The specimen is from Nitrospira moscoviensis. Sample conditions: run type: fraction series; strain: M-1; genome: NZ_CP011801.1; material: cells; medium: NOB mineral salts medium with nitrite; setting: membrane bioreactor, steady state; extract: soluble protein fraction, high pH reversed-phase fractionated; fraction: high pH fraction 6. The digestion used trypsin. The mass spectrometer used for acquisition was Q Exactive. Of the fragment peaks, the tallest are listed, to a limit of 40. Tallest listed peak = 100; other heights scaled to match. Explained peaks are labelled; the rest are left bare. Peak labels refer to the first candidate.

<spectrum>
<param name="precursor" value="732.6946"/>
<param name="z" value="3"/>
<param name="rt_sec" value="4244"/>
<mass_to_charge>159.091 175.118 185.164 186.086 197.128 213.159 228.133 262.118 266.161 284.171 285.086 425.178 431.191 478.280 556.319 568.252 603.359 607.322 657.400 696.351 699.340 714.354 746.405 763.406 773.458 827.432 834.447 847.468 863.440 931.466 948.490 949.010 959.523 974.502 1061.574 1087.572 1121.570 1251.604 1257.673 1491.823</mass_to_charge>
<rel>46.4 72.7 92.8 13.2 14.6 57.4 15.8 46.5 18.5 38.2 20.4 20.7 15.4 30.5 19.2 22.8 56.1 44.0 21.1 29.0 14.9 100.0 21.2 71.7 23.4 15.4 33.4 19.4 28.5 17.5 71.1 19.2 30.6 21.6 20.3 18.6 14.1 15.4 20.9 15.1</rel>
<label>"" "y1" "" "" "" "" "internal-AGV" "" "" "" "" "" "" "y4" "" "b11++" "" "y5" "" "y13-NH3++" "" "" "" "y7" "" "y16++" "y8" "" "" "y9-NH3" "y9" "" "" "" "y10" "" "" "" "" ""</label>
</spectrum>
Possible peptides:
  EPMKGSASISM(ox)INAGVEGFVR, 0.55
  EPM(ox)KGSASISMINAGVEGFVR, 0.35
Localization is not certain.
From protein: Aklaviketone reductase (NITMOv2_2254, A0A0K2GCI7) | Protein positions: 117-137 | Organism: Nitrospira moscoviensis | Precursor neutral mass: 2195.062 Da